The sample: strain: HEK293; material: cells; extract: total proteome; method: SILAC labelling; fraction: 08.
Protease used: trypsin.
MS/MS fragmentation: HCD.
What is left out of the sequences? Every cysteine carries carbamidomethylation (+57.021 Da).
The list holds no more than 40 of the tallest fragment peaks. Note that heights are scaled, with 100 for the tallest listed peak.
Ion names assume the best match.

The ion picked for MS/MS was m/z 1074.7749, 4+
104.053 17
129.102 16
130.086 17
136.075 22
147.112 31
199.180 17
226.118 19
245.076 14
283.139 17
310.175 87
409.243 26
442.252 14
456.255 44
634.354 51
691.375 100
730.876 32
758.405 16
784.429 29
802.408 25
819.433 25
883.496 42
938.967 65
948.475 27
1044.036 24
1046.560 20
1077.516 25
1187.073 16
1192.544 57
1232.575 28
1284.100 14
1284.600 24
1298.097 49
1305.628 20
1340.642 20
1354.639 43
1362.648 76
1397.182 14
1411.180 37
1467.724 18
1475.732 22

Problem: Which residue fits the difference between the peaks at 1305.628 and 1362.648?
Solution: Spacing 57.020 -> glycine (G), residue mass 57.021.

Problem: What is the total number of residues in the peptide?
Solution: Number of residues: 37.

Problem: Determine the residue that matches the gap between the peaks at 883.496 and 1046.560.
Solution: A difference of 163.064 is observed; it matches tyrosine (Y), residue mass 163.063.

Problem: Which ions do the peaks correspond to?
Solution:
147.112 y1
310.175 y2
409.243 y3
634.354 y5
691.375 y6
819.433 y7
948.475 y8
1077.516 y9
1192.544 y10
1305.628 y11
1362.648 y12
1475.732 y13
456.255 b4
784.429 b7
883.496 b8
442.252 b8^2
1046.560 b9
730.876 b13^2
938.967 b16^2
1044.036 b18^2
1232.575 b21^2
1298.097 b22^2
1354.639 b23^2
1411.180 b24^2
1467.724 b25^2
129.102 y1-18
130.086 y1-17
802.408 y7-17
226.118 int PQ
245.076 int DE
283.139 int QGP
104.053 imm. M
136.075 imm. Y

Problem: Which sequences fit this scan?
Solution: RIADISQVYTQNAEMRPLGCCMILIGIDEEQGPQVYK (prob. 0.98)

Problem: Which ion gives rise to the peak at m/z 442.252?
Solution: It is b8^2 at m/z 442.252: the first 8 residues (RIADISQV), charge 2+.

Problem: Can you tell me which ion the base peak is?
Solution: The ion at m/z 691.375 is y6, corresponding to the last 6 residues (GPQVYK), charge 1+.

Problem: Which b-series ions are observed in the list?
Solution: b4, b7, b8, b9, b13, b16, b18, b21, b22, b23, b24 and b25.

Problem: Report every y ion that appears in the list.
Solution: y1, y2, y3, y5, y6, y7, y8, y9, y10, y11, y12 and y13.